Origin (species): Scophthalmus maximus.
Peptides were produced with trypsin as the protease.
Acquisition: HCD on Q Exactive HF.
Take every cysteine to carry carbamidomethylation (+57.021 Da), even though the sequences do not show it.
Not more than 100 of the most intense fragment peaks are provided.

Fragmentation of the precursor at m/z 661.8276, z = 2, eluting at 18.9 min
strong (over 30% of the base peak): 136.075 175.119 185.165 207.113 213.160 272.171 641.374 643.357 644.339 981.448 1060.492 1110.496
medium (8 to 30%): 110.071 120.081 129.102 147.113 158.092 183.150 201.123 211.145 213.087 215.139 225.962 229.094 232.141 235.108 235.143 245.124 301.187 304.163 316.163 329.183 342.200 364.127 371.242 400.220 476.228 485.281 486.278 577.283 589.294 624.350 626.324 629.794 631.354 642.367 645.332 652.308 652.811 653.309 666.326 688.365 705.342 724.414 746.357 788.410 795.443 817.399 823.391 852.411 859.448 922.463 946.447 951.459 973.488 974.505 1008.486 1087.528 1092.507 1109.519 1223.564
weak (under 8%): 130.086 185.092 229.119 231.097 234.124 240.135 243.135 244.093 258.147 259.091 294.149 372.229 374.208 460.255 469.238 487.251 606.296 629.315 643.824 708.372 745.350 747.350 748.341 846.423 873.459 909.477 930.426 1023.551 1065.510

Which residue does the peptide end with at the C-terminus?
It is lysine (K).

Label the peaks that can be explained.
147.113 y1 | 577.283 y5 | 705.342 y6 | 852.411 y7 | 981.448 y8 | 1110.496 y9 | 213.160 b2 | 342.200 b3 | 129.102 y1-H2O | 130.086 y1-NH3 | 258.147 y2-H2O | 185.165 a2 | 653.309 prec-NH3(2+) | 120.081 imm F

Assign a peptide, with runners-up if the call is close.
VIEEFQTAEEK, almost certain

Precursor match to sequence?
The calculated value is m/z 661.8274, and the resulting error is +0.4 ppm.

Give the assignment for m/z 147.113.
At m/z 147.113: y1, corresponding to the last residue (K), charge 1+.

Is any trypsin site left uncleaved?
None.